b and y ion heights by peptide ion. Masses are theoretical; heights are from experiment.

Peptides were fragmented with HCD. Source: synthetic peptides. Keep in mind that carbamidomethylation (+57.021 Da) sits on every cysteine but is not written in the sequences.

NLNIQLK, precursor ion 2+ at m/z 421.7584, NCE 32
147.113|37 <y1>
228.134|78 <b2>
260.197|55 <y2>
342.177|9 <b3>
364.737|1 <y6 2+>
388.255|43 <y3>
455.261|2 <b4>
501.340|46 <y4>
615.382|100 <y5>
728.466|12 <y6>

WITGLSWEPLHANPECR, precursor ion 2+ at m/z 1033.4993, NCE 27
175.119|11 <y1>
300.171|11 <b2>
335.150|17 <y2>
458.240|17 <b4>
547.264|11 <y9 2+>
561.245|39 <y4>
571.324|11 <b5>
658.356|6 <b6>
675.288|28 <y5>
746.325|33 <y6>
748.341|11 <y12 2+>
804.883|6 <y13 2+>
833.394|11 <y14 2+>
883.384|22 <y7>
883.918|61 <y15 2+>
973.478|17 <b8>
1093.521|100 <y9>
1222.563|28 <y10>
1320.674|6 <b11>
1391.711|17 <b12>
1408.643|28 <y11>
1495.675|44 <y12>
1505.754|17 <b13>
1665.780|6 <y14>
1766.828|6 <y15>

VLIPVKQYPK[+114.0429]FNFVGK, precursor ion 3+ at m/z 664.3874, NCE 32
147.113|6 <y1>
204.134|25 <y2>
213.160|100 <b2>
303.203|10 <y3>
326.244|5 <b3>
450.271|6 <y4>
525.790|15 <y8 2+>
564.314|8 <y5>
607.322|3 <y9 2+>
671.351|1 <y10 2+>
711.382|14 <y6>
735.399|30 <y11 2+>
778.519|2 <b7>
784.933|7 <y12 2+>
833.459|80 <y13 2+>
890.001|20 <y14 2+>
941.582|2 <b8>
946.543|2 <y15 2+>
953.520|6 <y7>
1050.573|46 <y8>
1213.636|18 <y9>
1341.695|8 <y10>
1469.790|5 <y11>

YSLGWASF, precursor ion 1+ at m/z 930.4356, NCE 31
166.086|25 <y1>
251.103|43 <b2>
253.118|61 <y2>
324.155|28 <y3>
421.208|75 <b4>
510.235|22 <y4>
607.287|38 <b5>
678.325|100 <b6>
765.357|34 <b7>

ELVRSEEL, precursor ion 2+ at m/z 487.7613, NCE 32
132.102|54 <y1>
243.134|47 <b2>
261.145|5 <y2>
498.303|42 <b4>
585.336|26 <b5>
714.378|100 <b6>
843.421|80 <b7>